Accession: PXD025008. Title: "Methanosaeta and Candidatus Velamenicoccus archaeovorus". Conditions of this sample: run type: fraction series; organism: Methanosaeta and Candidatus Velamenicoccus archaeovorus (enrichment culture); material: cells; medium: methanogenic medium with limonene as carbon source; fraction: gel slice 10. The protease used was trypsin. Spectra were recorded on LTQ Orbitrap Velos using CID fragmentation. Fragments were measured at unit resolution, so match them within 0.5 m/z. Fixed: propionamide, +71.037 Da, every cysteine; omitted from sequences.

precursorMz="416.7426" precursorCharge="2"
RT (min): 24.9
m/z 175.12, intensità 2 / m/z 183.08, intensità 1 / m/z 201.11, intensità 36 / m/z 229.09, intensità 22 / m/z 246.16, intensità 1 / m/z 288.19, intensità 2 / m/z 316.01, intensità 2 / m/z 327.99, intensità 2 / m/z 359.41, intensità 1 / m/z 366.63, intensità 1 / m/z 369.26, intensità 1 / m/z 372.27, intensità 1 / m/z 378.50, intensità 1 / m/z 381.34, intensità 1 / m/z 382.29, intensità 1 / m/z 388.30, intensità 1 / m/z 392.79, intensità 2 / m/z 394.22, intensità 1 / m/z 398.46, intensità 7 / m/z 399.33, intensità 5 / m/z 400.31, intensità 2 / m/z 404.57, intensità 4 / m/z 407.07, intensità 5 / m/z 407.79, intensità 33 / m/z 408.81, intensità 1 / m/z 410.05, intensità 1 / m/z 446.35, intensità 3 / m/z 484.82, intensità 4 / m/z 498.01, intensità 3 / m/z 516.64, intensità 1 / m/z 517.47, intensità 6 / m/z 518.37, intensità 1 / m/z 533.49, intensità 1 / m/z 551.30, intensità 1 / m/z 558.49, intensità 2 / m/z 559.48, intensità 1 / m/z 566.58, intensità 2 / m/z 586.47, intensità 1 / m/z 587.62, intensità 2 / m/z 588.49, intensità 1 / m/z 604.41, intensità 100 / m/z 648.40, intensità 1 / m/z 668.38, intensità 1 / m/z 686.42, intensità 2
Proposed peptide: DISATVVK
Certainty: 0.99
Not ruled out: none
Modified residues: none; Elemental formula: C36H65N9O13; Precursor neutral mass: 831.471 Da
Marked peaks: 201.11: a2, 229.09: b2, 316.01: b3, 407.79: precursor-18(2+), 446.35: y4, 517.47: y5, 518.37: y5+i, 604.41: y6